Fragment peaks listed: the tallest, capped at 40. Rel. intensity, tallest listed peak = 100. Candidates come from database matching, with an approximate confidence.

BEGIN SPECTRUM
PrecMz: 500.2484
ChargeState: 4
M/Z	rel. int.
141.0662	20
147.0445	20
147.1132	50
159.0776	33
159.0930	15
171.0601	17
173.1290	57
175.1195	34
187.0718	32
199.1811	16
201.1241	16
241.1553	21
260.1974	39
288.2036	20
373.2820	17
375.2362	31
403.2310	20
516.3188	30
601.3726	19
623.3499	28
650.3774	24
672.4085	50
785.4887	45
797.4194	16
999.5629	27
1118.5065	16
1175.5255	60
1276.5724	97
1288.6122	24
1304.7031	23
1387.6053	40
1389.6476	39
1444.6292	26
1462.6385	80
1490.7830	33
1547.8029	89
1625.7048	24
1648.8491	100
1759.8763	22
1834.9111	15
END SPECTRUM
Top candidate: YGETGWD[Dehydrated]HREPSLDIIK
Probability: 0.60
Alternatives: YGETGWDHRE[Dehydrated]PSLDIIK (prob. 0.15); YGE[Dehydrated]TGWDHREPSLDIIK (prob. 0.05)
The peaks do not settle the modification site.
Neutral mass: 1996.964 Da
Ions assigned for the first candidate:
ion	m/z
y14	1648.8491
y13	1547.8029
y1	147.1132
y2	260.1974
y12	1490.7830
b14	1625.7048
y11	1304.7031
y15-H2O	1759.8763
y10+++	403.2310
y3	373.2820
W immonium	159.0930
y16	1834.9111

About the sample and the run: The sample is from Sordaria macrospora. Recorded for this sample: material: mycelium; medium: Sordaria Westergaard's medium with 50 nM biotin and 40 mg/L arginine; time: 4 days growth; treatment: biotin boost 10 µM, 30 min; extract: biotin affinity purification (Strep-Tactin). Peptides were generated by digestion with trypsin. Analysis was carried out on Q Exactive HF. The software merged each recognised isotope cluster into one peak at charge 1.